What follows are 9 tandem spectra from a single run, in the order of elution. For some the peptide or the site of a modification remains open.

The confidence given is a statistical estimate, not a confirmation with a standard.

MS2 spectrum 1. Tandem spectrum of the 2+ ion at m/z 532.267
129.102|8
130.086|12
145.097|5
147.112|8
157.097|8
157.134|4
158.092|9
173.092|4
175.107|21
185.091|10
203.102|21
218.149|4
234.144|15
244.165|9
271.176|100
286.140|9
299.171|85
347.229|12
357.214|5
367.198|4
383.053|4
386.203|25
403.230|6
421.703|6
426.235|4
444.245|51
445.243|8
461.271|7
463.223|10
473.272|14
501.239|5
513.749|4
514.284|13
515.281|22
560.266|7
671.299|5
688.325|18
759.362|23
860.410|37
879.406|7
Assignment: IATDEN(deam)GKSK 45%
What each peak is: [(129.102, "y1-H2O+"), (130.086, "y1-NH3+"), (147.112, "y1+"), (157.134, "a2+"), (234.144, "y2+"), (879.406, "y8+")]

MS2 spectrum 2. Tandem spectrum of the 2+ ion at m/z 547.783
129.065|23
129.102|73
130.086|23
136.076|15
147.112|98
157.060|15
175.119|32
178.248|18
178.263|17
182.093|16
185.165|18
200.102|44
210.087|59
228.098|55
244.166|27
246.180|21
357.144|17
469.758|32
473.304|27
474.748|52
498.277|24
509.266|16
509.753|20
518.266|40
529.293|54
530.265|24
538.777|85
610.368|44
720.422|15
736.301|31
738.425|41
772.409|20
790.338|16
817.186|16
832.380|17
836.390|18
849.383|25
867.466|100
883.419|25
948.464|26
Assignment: (ac)-NAEQHNLVK 90%
What each peak is: [(129.065, "a1+"), (129.102, "y1-H2O+"), (130.086, "y1-NH3+"), (147.112, "y1+"), (157.060, "b1+"), (200.102, "a2+"), (210.087, "b2-H2O+"), (228.098, "b2+"), (246.180, "y2+"), (357.144, "b3+"), (469.758, "y8++"), (473.304, "y4+"), (538.777, "parent-H2O++"), (610.368, "y5+"), (736.301, "b6+"), (738.425, "y6+"), (849.383, "b7+"), (867.466, "y7+"), (948.464, "b8+")]

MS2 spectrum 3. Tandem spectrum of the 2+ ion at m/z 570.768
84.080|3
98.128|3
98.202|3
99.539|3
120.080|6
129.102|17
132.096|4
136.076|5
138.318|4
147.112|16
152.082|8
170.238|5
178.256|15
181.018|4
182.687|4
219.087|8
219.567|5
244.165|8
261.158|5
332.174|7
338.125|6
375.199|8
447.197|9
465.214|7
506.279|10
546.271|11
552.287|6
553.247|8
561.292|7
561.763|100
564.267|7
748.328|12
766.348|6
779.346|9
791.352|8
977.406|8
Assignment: (ac)-HGIDVSDNNK 85%
What each peak is: [(84.080, "imm K-NH3"), (129.102, "y1-H2O+"), (147.112, "y1+"), (152.082, "a1+"), (219.087, "b2-H2O+"), (261.158, "y2+"), (332.174, "b3-H2O+"), (375.199, "y3+"), (447.197, "b4-H2O+"), (465.214, "b4+"), (546.271, "b5-H2O+"), (561.763, "parent-H2O++"), (564.267, "b5+"), (748.328, "b7-H2O+"), (766.348, "b7+"), (791.352, "y7+"), (977.406, "b9-NH3+")]

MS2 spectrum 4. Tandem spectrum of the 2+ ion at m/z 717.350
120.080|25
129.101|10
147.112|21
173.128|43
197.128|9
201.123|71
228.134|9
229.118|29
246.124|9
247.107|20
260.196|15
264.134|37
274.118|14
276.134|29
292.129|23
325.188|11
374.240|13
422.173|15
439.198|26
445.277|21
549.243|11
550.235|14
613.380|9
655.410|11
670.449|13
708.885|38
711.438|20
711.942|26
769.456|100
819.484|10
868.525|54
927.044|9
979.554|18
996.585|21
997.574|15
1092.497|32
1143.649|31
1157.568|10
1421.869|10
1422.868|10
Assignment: DIINN(deam)DSTNWIK 30% or DIIN(deam)NDSTNWIK 25% or DIINNDSTN(deam)WIK 15%
What each peak is, assuming the first: [(129.101, "y1-H2O+"), (147.112, "y1+"), (201.123, "a2+"), (229.118, "b2+"), (260.196, "y2+"), (1092.497, "y9+")]

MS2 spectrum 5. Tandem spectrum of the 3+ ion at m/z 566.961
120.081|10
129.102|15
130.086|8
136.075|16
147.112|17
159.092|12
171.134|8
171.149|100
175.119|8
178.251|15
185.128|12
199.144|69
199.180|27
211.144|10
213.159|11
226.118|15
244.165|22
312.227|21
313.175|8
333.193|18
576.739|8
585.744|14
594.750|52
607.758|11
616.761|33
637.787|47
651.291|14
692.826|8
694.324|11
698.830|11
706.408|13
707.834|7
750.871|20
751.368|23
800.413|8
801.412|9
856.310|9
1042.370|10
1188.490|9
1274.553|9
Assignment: VVLLPQESTFETWK with a sodium ion in place of a proton (+21.982 Da) (unlocalised) 40%
What each peak is: [(120.081, "imm F"), (129.102, "y1-H2O+"), (130.086, "y1-NH3+"), (147.112, "y1+"), (159.092, "imm W"), (171.149, "a2+"), (199.144, "b2+"), (211.144, "int LP"), (213.159, "int VL"), (226.118, "int PQ"), (312.227, "b3+"), (333.193, "y2+"), (637.787, "y10++"), (694.324, "y11++"), (750.871, "y12++"), (751.368, "y12++ isotope"), (800.413, "y13++"), (1274.553, "y10+")]

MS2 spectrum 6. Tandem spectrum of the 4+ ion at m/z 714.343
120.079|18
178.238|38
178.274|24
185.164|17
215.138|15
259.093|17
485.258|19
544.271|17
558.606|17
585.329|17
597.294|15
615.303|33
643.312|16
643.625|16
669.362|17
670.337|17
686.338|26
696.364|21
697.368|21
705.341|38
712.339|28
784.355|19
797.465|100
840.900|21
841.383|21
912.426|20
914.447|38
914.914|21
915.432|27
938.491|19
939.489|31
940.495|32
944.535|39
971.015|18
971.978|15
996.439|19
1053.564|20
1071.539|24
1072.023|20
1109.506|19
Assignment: unknown

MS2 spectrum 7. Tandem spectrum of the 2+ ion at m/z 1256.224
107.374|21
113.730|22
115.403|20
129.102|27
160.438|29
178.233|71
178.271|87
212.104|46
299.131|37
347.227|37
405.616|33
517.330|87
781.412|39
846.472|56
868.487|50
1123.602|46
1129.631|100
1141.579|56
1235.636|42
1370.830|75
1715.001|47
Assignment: GKPNSTVLATTAGALGLLTLDGIISK 60%
What each peak is: [(129.102, "y1-H2O+"), (347.227, "y3+"), (517.330, "y5+"), (868.487, "b9+"), (1123.602, "b12-H2O+"), (1370.830, "y14+"), (1715.001, "y18+")]

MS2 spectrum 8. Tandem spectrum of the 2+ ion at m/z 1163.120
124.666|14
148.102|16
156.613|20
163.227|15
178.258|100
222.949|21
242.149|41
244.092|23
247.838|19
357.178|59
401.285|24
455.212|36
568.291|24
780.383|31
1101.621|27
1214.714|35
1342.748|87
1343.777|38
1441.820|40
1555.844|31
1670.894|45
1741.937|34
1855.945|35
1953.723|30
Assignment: IQDINAN(deam)NVGALEELTLDILR 75% or IQDINANN(deam)VGALEELTLDILR 25%
What each peak is, assuming the first: [(242.149, "b2+"), (244.092, "int QD"), (357.178, "b3+"), (401.285, "y3+"), (1101.621, "y9+"), (1214.714, "y10+"), (1342.748, "y12+"), (1441.820, "y13+"), (1555.844, "y14+"), (1670.894, "y15+"), (1741.937, "y16+"), (1855.945, "y17+")]

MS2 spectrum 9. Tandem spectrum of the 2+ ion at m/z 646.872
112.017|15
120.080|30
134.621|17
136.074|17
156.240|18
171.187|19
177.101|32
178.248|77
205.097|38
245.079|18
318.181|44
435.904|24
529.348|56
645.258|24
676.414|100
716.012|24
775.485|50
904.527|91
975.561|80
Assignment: GFIAIVPGYISR 75%
What each peak is: [(120.080, "imm F"), (136.074, "imm Y"), (177.101, "a2+"), (205.097, "b2+"), (318.181, "b3+"), (904.527, "y8+"), (975.561, "y9+")]

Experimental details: Recorded for this sample: organism: Saccharomyces cerevisiae. Protease for the digest: trypsin. The data were collected using HCD fragmentation.